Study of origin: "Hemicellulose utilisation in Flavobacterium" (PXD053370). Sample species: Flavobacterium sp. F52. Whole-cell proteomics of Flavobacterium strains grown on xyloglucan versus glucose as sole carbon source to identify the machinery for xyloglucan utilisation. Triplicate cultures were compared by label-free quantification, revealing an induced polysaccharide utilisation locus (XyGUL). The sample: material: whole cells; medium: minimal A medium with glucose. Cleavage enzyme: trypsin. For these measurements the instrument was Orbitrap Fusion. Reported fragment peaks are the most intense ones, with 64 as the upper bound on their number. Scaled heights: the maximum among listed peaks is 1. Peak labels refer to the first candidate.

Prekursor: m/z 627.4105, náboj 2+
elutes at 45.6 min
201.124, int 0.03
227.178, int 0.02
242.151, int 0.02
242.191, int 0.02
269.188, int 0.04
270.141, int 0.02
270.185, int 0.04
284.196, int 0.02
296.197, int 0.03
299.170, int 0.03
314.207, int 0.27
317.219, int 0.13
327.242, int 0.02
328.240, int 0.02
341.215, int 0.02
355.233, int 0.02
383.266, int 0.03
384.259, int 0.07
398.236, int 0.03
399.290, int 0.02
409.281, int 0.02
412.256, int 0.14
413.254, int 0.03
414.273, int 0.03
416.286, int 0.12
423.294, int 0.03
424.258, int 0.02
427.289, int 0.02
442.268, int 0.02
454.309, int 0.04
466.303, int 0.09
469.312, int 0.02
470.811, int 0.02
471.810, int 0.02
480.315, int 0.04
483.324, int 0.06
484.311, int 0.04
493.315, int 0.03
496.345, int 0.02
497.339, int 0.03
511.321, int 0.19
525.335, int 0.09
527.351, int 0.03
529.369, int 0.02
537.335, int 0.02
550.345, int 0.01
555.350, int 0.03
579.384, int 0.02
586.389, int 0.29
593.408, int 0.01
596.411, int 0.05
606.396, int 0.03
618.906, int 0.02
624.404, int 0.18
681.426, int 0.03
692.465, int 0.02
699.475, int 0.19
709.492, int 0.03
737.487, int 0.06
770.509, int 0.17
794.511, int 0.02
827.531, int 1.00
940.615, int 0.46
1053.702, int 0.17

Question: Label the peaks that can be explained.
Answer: y3 (317.219); y4 (416.286); y5 (529.369); y6 (586.389); y7 (699.475); y8 (770.509); y9 (827.531); y9^2+ (414.273); y10 (940.615); y10^2+ (470.811); y11 (1053.702); y11^2+ (527.351); b2 (201.124); b3 (314.207); b4 (427.289); b5 (484.311); b6 (555.350); b3-18 (296.197); b4-18 (409.281); b5-18 (466.303); b6-18 (537.335); p-17^2+ (618.906); int(LGA) (242.151); int(ILG) (284.196); int(GAIG) (299.170); int(ILGA) (355.233); int(IGLV) (383.266)

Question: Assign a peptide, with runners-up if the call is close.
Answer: SIILGAIGLVLGK (prob. 99%)

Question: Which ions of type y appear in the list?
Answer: y3, y4, y5, y6, y7, y8, y9, y10 and y11.

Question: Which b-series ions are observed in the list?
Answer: b2, b3, b4, b5 and b6.

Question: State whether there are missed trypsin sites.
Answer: Count: 0.